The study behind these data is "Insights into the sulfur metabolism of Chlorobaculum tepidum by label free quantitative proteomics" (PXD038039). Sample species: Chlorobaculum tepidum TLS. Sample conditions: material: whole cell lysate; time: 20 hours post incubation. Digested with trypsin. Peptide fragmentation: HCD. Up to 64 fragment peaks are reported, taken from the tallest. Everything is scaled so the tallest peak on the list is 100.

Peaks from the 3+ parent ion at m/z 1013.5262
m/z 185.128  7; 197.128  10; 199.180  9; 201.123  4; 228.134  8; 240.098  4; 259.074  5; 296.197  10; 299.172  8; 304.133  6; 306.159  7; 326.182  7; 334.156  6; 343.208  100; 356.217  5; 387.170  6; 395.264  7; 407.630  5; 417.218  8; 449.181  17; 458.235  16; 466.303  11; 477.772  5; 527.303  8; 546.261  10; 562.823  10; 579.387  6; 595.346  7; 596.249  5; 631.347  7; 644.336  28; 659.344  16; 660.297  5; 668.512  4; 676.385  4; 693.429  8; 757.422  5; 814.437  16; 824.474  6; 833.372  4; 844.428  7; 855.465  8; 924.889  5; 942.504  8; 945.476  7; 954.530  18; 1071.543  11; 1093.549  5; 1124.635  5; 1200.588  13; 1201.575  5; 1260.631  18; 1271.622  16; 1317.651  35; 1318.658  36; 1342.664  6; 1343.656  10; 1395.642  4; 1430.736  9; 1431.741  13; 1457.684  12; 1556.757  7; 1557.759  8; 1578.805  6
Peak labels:
- 185.128: AL internal
- 197.128: VP internal
- 199.180: a2
- 201.123: IS internal
- 228.134: LN internal
- 296.197: VPV internal
- 299.172: ALN internal
- 304.133: M[Oxidation]GV internal
- 326.182: y3-NH3
- 343.208: y3
- 356.217: b3
- 395.264: VPVV internal
- 458.235: y4
- 466.303: PVVVA internal
- 579.387: PVVVAL internal
- 595.346: b6-CH4SO
- 631.347: a6
- 644.336: y6
- 659.344: b6
- 757.422: y7
- 814.437: y8
- 855.465: b8
- 942.504: y9
- 954.530: b9
- 1071.543: y10
- 1124.635: b11
- 1200.588: y11
- 1271.622: y12
- 1342.664: y13
- 1457.684: y14
- 1556.757: y15
- 1557.759: y15 M+1
Candidate sequences:
1. LLEM[Oxidation]GVPVVVALNMVDAAEEQGISVDPAR | 99%
Modifications: oxidation on M4
Formula: C131H220N34O44S2
Monoisotopic mass: 3037.5464 Da
Precursor mass error: +3.4 ppm
Intensity explained: 59%
From protein: Ferrous iron transport protein B (feoB-1, Q8KBP3)
Protein positions: 121-149
Protein's organism: Chlorobaculum tepidum
Measured neutral mass: 3037.557 Da
Order taken from the database: L1-E3, M4-V6, P7-V8, V10-A11, L12-M14, S24-V25, P27-R29
Probable second peptide in the scan: DFWFIGPAFTALNEGGQR, charge 2, m/z 1013.49; its peaks: y4 417.218, b3 449.181, y5 546.261, b4 596.249, y8 844.428, y9 945.476, y12 1260.631, y13 1317.651, y14 1430.736